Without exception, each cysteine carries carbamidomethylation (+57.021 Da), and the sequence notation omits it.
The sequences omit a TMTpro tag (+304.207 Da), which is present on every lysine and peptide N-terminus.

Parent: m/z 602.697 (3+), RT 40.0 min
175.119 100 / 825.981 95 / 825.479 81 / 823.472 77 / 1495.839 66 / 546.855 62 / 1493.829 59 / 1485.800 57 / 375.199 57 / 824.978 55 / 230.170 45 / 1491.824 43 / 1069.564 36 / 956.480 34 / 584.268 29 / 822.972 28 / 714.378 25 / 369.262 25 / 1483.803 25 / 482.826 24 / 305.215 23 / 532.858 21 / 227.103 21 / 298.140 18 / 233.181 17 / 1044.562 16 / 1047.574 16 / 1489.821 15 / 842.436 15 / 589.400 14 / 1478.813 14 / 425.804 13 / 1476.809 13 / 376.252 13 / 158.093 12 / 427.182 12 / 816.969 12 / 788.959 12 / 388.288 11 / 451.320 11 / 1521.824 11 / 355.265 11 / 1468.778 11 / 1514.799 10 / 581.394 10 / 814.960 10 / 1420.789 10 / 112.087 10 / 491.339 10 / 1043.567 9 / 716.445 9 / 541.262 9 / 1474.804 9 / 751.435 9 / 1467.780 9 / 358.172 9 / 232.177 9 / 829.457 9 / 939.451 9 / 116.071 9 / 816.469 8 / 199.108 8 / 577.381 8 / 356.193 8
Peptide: KINQLPEAER
ID confidence: confident, 99%
Molecular formula: C67[13C]14H138N18[15N]4O23 | Calculated mass: 1805.0656 Da | Matched intensity: 34% | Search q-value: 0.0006 | Protein match: Transmembrane protein 126A (TMEM126A, Q9H061) | Residues: 20-29 | Species: Homo sapiens | Precursor neutral mass: 1805.069 Da
Fragment ions: 175.119: y1 | 546.855: b4^2 | 375.199: y3 | 1069.564: y9 | 956.480: y8 | 584.268: y5-NH3 | 714.378: y6 | 369.262: b1^2 | 482.826: b3^2 | 305.215: cleaved tag | 298.140: internal PEA | 842.436: y7 | 425.804: b2^2 | 158.093: y1-NH3 | 427.182: internal PEAE | 112.087: immonium R-NH3 | 716.445: b7^2 | 358.172: y3-NH3 | 939.451: y8-NH3 | 356.193: internal INQ

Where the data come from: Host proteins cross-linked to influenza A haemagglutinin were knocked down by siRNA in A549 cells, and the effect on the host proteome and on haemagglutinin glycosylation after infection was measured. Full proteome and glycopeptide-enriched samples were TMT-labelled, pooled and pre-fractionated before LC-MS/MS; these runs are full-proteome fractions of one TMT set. Sample conditions: organism: Homo sapiens; influenza A virus; strain: A549; material: cells; fraction: F14. Digestion: trypsin. Peptides were fragmented with HCD.